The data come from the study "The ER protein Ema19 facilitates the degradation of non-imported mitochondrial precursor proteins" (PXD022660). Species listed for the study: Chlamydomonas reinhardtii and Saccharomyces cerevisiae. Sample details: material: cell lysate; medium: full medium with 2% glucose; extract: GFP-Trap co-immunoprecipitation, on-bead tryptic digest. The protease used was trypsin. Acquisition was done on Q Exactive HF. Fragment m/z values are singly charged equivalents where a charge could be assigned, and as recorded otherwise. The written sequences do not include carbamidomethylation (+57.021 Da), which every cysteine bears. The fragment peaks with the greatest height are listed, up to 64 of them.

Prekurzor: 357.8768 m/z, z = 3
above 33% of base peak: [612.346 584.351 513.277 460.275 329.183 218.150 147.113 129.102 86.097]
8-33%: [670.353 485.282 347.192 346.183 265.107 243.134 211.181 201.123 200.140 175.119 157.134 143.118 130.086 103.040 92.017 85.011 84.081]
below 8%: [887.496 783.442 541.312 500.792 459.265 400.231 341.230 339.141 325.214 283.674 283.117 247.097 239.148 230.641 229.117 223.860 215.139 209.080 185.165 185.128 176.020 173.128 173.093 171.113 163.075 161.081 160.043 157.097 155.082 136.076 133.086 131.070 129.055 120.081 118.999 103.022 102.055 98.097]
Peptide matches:
#1 AIRDGVIEAK (99%)
Modified residues: none
Precursor mass error: +0.2 ppm
Matched intensity: 75%
Backbone bonds with an ion: 8 of 9
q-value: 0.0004
Observed mass: 1070.609 Da
Matched peaks:
86.097  Imm-L/I
584.351  a6
218.150  y2
129.102  y1-H2O
329.183  y3-H2O
147.113  y1
513.277  b5
612.346  b6
460.275  y4
157.134  a2
347.192  y3
84.081  Imm-K-NH3
130.086  y1-NH3
200.140  y2-H2O
243.134  int(IE)
485.282  a5
201.123  y2-NH3
215.139  int(IE-CO)
230.641  y4++
887.496  y8
102.055  Imm-E
500.792  y9++
157.097  int(GV)
341.230  b3
185.128  b2